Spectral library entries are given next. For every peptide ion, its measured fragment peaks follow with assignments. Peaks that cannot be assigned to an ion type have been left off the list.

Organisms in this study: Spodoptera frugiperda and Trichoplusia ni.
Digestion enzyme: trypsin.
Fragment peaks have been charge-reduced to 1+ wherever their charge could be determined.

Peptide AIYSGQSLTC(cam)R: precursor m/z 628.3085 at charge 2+
136.076	100	Y immonium
145.061	2	int(SG)
157.134	80	a2
158.092	3	y1-NH3
173.129	13	int(SL-CO)
175.119	15	y1
183.113	8	int(SL-H2O)
185.129	33	b2
186.087	2	int(GQ)
201.124	10	int(SL)
223.108	15	int(YS-CO)
233.093	2	int(YS-H2O)
251.103	14	int(YS)
318.124	4	y2-NH3
335.149	5	y2
348.193	4	b3
419.171	5	y3-NH3
436.196	14	y3
549.282	8	y4
636.313	27	y5
746.360	3	y6-H2O
747.346	3	y6-NH3
764.371	9	y6
804.367	4	y7-NH3
821.393	38	y7
890.416	3	y8-H2O
891.404	4	y8-NH3
908.425	56	y8
1053.477	5	y9-H2O
1071.489	46	y9
Confidence: near certain